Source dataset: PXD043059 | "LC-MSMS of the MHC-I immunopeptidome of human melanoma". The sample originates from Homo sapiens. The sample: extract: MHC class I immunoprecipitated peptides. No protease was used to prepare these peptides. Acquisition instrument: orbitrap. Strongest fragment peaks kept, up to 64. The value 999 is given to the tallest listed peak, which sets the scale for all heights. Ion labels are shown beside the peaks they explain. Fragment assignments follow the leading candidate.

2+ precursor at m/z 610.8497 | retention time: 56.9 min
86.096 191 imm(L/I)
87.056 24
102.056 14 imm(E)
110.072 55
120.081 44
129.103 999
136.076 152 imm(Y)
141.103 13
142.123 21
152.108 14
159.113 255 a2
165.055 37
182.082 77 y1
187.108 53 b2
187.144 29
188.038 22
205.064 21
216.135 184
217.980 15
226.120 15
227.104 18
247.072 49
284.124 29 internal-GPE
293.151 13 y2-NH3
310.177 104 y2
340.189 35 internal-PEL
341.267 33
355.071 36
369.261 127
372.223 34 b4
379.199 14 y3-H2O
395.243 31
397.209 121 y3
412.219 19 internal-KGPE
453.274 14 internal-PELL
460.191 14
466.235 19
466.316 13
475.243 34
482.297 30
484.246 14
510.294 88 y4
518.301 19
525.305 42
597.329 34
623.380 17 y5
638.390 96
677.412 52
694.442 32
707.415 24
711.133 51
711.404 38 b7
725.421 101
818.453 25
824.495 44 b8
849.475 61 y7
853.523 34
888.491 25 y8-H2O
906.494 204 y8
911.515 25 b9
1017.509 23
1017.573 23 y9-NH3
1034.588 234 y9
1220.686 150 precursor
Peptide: SVKGPELLSKY
ID confidence: almost certain
Elemental formula: C56H93N13O17
Calculated monoisotopic mass: 1219.6812 Da
Matched intensity: 45%
Cleavages seen: 8 of 10
Species: Homo sapiens
Precursor neutral mass: 1219.685 Da
Order taken from the database: S1-V2, P5-E6